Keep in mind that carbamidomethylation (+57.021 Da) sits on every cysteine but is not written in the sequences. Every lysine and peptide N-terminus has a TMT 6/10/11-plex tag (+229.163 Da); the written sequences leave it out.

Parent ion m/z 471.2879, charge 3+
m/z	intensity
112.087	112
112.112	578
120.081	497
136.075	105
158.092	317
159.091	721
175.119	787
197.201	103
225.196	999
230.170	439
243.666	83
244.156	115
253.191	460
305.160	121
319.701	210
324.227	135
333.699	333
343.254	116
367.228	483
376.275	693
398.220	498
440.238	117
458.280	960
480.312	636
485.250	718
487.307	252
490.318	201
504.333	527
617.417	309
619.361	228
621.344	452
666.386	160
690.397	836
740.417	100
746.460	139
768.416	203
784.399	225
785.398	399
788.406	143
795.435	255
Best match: HLWELQK (99%)
Theoretical neutral mass: 1410.8389 Da
Precursor error: +2.1 ppm
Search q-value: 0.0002
Measured neutral mass: 1410.842 Da
Order taken from the database: none
What each peak is: 159.091 is imm(W); 230.170 is whole tag; 244.156 is y2-17^2; 333.699 is b3^2; 367.228 is b1; 376.275 is y1; 398.220 is b4^2; 480.312 is b2; 487.307 is y2-17; 504.333 is y2; 617.417 is y3; 666.386 is b3; 746.460 is y4; 795.435 is b4

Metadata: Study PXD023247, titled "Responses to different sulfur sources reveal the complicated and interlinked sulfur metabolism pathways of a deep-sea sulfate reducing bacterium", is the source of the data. Organism(s): Oceanidesulfovibrio marinus. Conditions of this sample: run type: fraction series; strain: CS1; material: cells. Peptides were produced with trypsin as the protease. Note that the data were acquired on Q Exactive Plus with HCD fragmentation.